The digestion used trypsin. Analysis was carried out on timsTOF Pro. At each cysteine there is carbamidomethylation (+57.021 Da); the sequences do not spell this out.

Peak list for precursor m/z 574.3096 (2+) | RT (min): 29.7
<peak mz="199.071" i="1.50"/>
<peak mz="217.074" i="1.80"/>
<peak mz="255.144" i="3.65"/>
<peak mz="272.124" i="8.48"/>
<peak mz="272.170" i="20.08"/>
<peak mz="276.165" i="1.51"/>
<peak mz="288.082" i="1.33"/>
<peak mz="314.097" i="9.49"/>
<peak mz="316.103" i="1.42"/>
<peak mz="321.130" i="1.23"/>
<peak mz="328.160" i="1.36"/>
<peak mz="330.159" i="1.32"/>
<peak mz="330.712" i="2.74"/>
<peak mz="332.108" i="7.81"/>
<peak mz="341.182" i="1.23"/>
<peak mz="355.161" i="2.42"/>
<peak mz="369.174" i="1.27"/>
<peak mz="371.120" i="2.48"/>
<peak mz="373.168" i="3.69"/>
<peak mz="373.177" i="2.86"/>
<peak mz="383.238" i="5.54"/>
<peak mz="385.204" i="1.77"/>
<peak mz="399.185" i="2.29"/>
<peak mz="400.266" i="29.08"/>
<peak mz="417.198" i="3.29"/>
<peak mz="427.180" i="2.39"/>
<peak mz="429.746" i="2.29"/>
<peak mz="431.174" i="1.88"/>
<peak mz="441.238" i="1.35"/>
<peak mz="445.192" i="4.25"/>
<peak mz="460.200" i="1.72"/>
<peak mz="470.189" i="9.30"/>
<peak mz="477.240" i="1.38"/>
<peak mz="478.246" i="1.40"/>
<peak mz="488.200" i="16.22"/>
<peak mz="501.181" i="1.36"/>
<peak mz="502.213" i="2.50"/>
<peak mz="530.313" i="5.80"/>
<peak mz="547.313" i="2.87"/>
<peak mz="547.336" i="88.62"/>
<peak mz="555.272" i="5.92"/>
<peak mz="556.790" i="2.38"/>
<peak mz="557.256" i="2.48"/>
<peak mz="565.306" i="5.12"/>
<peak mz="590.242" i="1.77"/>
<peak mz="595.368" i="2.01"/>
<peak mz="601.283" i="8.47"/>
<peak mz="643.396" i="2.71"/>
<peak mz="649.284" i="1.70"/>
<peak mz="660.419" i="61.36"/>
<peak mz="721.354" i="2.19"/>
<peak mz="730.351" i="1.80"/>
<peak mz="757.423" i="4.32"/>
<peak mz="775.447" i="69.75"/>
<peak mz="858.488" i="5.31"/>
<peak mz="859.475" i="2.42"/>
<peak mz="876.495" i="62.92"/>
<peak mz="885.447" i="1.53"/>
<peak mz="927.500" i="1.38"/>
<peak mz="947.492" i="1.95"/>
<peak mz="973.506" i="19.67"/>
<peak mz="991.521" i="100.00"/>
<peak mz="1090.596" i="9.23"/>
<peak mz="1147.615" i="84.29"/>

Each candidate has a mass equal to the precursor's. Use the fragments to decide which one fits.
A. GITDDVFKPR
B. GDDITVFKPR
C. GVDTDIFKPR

C, i.e. GVDTDIFKPR. Matches among the b and y ions: 7 for A, 8 for B and 14 for C.

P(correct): 99%
Peak identities: 255.144: y2-NH3, 272.124: b3, 272.170: y2, 314.097: int DTD-H2O, 330.712: y5++, 332.108: int DTD, 355.161: b4-H2O, 373.168: b4, 383.238: y3-NH3, 400.266: y3, 429.746: y7-H2O++, 431.174: int VDTD, 445.192: int DTDI, 470.189: b5-H2O, 478.246: b9-H2O++, 488.200: b5, 530.313: y4-NH3, 547.336: y4, 565.306: parent-H2O++, 601.283: b6, 643.396: y5-NH3, 660.419: y5, 730.351: b7-H2O, 775.447: y6, 858.488: y7-H2O, 859.475: y7-NH3, 876.495: y7, 973.506: b9, 991.521: y8, 1090.596: y9, 1147.615: parent